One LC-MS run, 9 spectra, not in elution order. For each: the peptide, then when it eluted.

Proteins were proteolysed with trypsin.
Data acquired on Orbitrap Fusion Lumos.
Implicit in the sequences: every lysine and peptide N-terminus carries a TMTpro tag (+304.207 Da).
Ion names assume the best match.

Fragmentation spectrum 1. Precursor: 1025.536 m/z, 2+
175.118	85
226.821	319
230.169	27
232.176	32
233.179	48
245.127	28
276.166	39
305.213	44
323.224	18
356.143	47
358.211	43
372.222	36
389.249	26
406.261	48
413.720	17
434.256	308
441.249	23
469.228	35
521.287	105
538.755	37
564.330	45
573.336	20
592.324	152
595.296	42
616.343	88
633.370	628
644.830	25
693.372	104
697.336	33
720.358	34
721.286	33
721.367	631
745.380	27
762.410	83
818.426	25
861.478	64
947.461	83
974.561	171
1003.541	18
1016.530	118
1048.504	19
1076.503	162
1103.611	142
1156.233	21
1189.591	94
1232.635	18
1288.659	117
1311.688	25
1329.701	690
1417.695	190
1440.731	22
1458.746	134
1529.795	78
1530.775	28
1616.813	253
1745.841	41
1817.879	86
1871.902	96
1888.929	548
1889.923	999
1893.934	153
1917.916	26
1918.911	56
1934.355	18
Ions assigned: 1329.701 = y11+; 721.367 = b4+; 633.370 = y5+; 434.256 = b1+; 1616.813 = y14+; 1417.695 = b10+; 974.561 = y8+; 1076.503 = b7+; 592.324 = b3+; 1103.611 = y9+; 1458.746 = y12+; 1016.530 = precursor-H2O++; 1288.659 = b9+; 521.287 = b2+; 693.372 = a4+; 1189.591 = b8+; 616.343 = y5-NH3+; 175.118 = y1+; 762.410 = y6+; 947.461 = b6+; 861.478 = y7+; 406.261 = a1+; 356.143 = int. EPE; 564.330 = a3+; 305.213 = cleaved tag; 358.211 = int. PFL; 276.166 = y2+; 372.222 = y3-NH3+; 469.228 = int. PEEL; 697.336 = int. PEELVE; 245.127 = int. PF; 745.380 = y6-NH3+; 389.249 = y3+; 818.426 = b5+; 1311.688 = y11-H2O+; 1440.731 = y12-H2O+; 1048.504 = a7+
Best hit: ESAEPEELVEPFLTR (99%)
Recorded at 83.8 min

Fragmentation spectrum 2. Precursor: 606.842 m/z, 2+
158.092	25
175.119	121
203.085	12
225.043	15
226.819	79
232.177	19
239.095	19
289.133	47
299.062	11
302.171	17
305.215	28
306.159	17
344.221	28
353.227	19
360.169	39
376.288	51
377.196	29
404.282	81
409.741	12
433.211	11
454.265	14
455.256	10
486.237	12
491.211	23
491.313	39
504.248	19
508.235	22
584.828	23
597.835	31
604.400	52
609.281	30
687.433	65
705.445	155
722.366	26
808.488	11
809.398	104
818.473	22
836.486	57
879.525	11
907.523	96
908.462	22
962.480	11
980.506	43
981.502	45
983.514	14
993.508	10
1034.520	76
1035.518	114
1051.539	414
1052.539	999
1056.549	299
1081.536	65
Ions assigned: 705.445 = b4+; 175.119 = y1+; 809.398 = y7+; 907.523 = b6+; 404.282 = b1+; 687.433 = b4-H2O+; 836.486 = b5+; 604.400 = b3+; 376.288 = a1+; 289.133 = y2-NH3+; 360.169 = y3-NH3+; 491.313 = b2+; 597.835 = precursor-H2O++; 609.281 = y5+; 377.196 = y3+; 305.215 = cleaved tag; 722.366 = y6+; 158.092 = y1-NH3+; 491.211 = y4-NH3+; 508.235 = y4+; 818.473 = b5-H2O+; 306.159 = y2+; 302.171 = int. SLT; 879.525 = a6+; 433.211 = int. SLTM; 808.488 = a5+
Best hit: VSLTMAMR (99%)
Recorded at 65.9 min

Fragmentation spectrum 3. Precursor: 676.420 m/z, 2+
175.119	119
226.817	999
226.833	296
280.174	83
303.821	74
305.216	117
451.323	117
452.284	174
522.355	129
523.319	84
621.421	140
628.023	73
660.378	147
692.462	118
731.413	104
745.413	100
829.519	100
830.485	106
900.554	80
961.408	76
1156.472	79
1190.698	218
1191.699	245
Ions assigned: 452.284 = b1+; 660.378 = b3+; 621.421 = y3+; 522.355 = y2+; 692.462 = y4+; 451.323 = y1+; 305.216 = cleaved tag; 830.485 = b5+; 731.413 = b4+; 829.519 = y5+; 523.319 = b2+; 900.554 = y6+
Best hit: FAHAVAK (99%)
Recorded at 47.3 min

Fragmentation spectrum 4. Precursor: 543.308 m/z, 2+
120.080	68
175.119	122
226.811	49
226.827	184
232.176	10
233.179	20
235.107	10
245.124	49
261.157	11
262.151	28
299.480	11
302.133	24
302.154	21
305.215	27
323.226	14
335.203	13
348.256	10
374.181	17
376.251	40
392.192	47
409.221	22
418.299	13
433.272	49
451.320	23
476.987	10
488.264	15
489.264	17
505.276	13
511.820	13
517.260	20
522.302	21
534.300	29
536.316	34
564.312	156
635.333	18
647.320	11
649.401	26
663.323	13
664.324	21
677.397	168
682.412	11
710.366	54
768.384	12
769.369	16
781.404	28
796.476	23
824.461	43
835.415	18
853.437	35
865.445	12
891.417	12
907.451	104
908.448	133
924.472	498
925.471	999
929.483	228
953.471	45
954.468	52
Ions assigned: 677.397 = b4+; 564.312 = b3+; 175.119 = y1+; 120.080 = Imm-F; 710.366 = y6+; 433.272 = b2+; 245.124 = y2-NH3+; 392.192 = y3-NH3+; 824.461 = b5+; 376.251 = b1+; 536.316 = a3+; 534.300 = precursor-H2O++; 262.151 = y2+; 305.215 = cleaved tag; 649.401 = a4+; 796.476 = a5+; 409.221 = y3+; 522.302 = y4+; 302.154 = int. GML; 635.333 = y5-H2O+; 505.276 = y4-NH3+; 348.256 = a1+
Best hit: AGMLFSR (99%)
Recorded at 63.0 min

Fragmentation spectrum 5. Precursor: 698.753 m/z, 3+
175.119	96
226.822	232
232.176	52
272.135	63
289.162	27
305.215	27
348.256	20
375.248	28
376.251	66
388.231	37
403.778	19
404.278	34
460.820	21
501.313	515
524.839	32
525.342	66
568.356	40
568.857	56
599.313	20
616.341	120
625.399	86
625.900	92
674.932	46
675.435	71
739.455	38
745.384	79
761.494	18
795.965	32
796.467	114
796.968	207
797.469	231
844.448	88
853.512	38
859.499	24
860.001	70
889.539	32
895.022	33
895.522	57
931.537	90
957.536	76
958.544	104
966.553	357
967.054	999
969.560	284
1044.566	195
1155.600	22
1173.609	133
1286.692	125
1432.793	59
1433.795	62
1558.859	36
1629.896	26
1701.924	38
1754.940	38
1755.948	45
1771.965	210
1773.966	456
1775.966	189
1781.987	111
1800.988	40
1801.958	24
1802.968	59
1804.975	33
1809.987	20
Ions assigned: 501.313 = y4+; 797.469 = b9++; 1044.566 = y9+; 1173.609 = y10+; 1286.692 = y11+; 616.341 = y5+; 175.119 = y1+; 625.900 = b6++; 844.448 = y7+; 745.384 = y6+; 957.536 = y8+; 675.435 = b7++; 860.001 = y12++; 376.251 = b1+; 272.135 = y2-NH3+; 388.231 = y3+; 305.215 = cleaved tag; 289.162 = y2+; 1155.600 = y10-H2O+; 348.256 = a1+; 599.313 = y5-NH3+
Best hit: AKLESLVEDLVNR (99%)
Recorded at 88.5 min

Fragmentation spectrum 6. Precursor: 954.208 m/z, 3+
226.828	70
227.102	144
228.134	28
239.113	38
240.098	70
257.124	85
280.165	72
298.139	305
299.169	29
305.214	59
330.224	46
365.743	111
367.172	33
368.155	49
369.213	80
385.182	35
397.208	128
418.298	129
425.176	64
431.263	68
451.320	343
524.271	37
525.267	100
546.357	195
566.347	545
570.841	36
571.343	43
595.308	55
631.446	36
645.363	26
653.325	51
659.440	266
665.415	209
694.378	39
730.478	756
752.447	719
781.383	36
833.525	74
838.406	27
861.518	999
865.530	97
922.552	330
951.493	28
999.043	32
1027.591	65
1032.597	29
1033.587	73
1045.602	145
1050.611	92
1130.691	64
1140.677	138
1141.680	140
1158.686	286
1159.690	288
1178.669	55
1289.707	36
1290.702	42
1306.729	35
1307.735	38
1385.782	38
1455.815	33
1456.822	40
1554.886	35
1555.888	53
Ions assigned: 861.518 = b5+; 730.478 = b4+; 752.447 = y4+; 566.347 = y2+; 451.320 = y1+; 922.552 = y6+; 298.139 = int. PEA; 1159.690 = b8+ iso1; 1158.686 = b8+; 659.440 = b3+; 665.415 = y3+; 546.357 = b2+; 1045.602 = b7+; 227.102 = int. PE; 1141.680 = b8-H2O+ iso1; 1140.677 = b8-H2O+; 418.298 = b1+; 397.208 = int. PEAV; 525.267 = int. PEAVQ; 865.530 = y5+; 1050.611 = y7+; 257.124 = int. QQ; 833.525 = a5+; 1033.587 = y7-NH3+; 1027.591 = b7-H2O+; 1130.691 = a8+; 305.214 = cleaved tag; 1178.669 = y8+; 595.308 = int. PSLPEA; 1555.888 = b12+ iso1; 653.325 = int. PEAVQQ; 1290.702 = y9-NH3+ iso1; 1456.822 = b11+ iso1; 1307.735 = y9+ iso1; 524.271 = int. PSLPE; 631.446 = a3+; 1289.707 = y9-NH3+; 1554.886 = b12+; 385.182 = int. QQQ; 1306.729 = y9+; 1455.815 = b11+; 1032.597 = y7-H2O+; 299.169 = int. AVQ; 228.134 = int. VQ
Best hit: LQLAMPSLPEAVQQQGISVDK (99%)
Recorded at 86.1 min

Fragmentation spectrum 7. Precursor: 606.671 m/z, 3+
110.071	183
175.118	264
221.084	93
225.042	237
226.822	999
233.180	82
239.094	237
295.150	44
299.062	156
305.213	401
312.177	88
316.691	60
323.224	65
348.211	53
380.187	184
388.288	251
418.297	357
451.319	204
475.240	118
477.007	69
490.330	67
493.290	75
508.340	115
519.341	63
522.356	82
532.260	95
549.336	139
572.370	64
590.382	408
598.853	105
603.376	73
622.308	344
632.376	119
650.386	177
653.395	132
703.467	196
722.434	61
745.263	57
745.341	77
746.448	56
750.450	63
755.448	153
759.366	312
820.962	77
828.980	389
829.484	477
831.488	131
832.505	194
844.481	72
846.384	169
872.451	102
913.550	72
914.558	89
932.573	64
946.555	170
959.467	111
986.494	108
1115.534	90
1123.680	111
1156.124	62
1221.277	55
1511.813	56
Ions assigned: 590.382 = b3+; 305.213 = cleaved tag; 418.297 = b1+; 622.308 = y4+; 759.366 = y5+; 175.118 = y1+; 703.467 = b4+; 832.505 = b5+; 380.187 = y5++; 110.071 = Imm-H; 946.555 = b6+; 475.240 = y3+; 986.494 = y7+; 598.853 = b8++; 872.451 = y6+; 1115.534 = y8+; 312.177 = y2+; 572.370 = b3-H2O+; 519.341 = b2+; 295.150 = y2-NH3+
Best hit: LTALENLHFYHR (99%)
Recorded at 73.0 min

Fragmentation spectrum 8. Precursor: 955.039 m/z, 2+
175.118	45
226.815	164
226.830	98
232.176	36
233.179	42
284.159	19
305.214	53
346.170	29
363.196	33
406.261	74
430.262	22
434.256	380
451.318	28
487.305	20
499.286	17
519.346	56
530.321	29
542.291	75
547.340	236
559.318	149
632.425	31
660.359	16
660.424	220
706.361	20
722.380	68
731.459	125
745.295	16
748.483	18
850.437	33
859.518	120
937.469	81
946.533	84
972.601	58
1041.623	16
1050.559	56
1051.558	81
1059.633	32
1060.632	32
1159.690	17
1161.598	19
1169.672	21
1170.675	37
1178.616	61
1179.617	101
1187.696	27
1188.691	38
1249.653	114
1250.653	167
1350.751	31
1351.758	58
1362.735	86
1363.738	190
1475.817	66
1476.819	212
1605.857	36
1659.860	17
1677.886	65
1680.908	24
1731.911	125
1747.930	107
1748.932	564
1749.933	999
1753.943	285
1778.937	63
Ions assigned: 434.256 = b1+; 547.340 = b2+; 660.424 = b3+; 1250.653 = y11+ iso1; 559.318 = y5+; 731.459 = b4+; 859.518 = b5+; 1249.653 = y11+; 1362.735 = y12+; 937.469 = y8+; 542.291 = y5-NH3+; 406.261 = a1+; 722.380 = y6+; 1475.817 = y13+; 1178.616 = y10+; 972.601 = b6+; 519.346 = a2+; 1050.559 = y9+; 305.214 = cleaved tag; 175.118 = y1+; 1188.691 = b8+ iso1; 1170.675 = b8-NH3+; 363.196 = y3+; 850.437 = y7+; 1060.632 = b7+ iso1; 1059.633 = b7+; 632.425 = a3+; 1350.751 = b9+; 346.170 = y3-NH3+; 1187.696 = b8+; 1169.672 = b8-H2O+; 284.159 = int. PVS; 1159.690 = a8+; 1041.623 = b7-H2O+
Best hit: EILAQLSQYPVSTR (99%)
Recorded at 79.6 min

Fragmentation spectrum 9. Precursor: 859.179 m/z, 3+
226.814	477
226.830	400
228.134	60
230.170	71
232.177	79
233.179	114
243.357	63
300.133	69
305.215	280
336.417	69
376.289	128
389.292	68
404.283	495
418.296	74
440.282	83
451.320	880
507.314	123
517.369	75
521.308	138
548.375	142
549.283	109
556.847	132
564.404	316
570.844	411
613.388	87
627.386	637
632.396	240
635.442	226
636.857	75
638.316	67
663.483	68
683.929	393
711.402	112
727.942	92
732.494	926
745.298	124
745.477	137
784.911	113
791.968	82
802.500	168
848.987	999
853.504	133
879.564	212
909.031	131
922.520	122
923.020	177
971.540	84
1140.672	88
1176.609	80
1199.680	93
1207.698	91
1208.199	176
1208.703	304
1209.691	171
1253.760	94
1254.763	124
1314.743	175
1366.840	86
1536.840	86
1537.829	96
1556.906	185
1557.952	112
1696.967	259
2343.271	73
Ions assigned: 848.987 = b13++; 732.494 = y4+; 451.320 = y1+; 627.386 = b9++; 570.844 = b8++; 683.929 = b10++; 564.404 = y2+; 305.215 = cleaved tag; 1696.967 = b13+; 635.442 = y3+; 879.564 = y5+; 923.020 = b14++ iso1; 1209.691 = y8+; 521.308 = b7++; 853.504 = precursor-NH3+++; 1254.763 = b9+ iso1; 922.520 = b14++; 1253.760 = b9+; 1140.672 = b8+; 1366.840 = b10+; 440.282 = y5++; 228.134 = int. NL
Best hit: GARPQNLVLLSQDFPALK (99%)
Recorded at 84.2 min